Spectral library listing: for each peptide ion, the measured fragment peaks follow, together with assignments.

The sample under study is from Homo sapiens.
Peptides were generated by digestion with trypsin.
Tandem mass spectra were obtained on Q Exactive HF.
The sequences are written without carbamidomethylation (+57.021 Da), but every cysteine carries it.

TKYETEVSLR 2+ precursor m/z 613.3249
129.102	96	?
136.076	5	immonium Y
139.086	1	?
155.081	1	?
155.118	1	?
175.119	7	y1+
185.128	3	?
186.123	2	?
223.108	7	?
230.150	25	b2+
247.145	2	?
251.103	2	?
265.118	2	internal YE-CO
288.203	1	y2+
293.113	3	internal YE
320.160	4	?
375.238	2	y3+
380.144	1	?
393.213	9	b3+
449.203	2	?
474.303	7	y4+
522.254	2	b4+
523.189	1	?
554.283	1	y9-NH3++
562.800	9	y9++
603.345	6	y5+
604.816	2	prec-NH3++
704.393	22	y6+
732.363	2	?
833.436	35	y7+
845.447	2	?
960.485	1	?
974.487	1	?
975.482	2	?
996.499	100	y8+
Reliability: 99%

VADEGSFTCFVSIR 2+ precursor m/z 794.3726
120.081	44	immonium F
129.102	53	?
133.043	52	immonium C(cam)
136.075	29	?
143.118	55	a2+
147.113	41	?
159.077	30	?
171.113	48	b2+
175.119	38	y1+
185.166	18	?
187.071	40	?
200.141	21	?
217.082	19	internal DE-CO
227.373	27	?
245.078	31	internal DE
284.125	21	?
286.141	47	b3+
288.205	20	y2+
375.236	50	y3+
388.258	19	?
475.287	37	?
560.232	20	?
577.238	19	?
621.378	22	y5+
764.367	52	y6-NH3+
781.402	53	y6+
786.384	18	?
860.346	32	?
877.452	23	?
882.454	80	y7+
887.484	27	?
974.473	19	?
991.484	51	?
1029.518	55	y8+
1105.582	24	?
1116.559	36	y9+
1173.570	57	y10+
1174.573	100	?
1303.614	26	?
1418.674	30	?
Reliability: 90%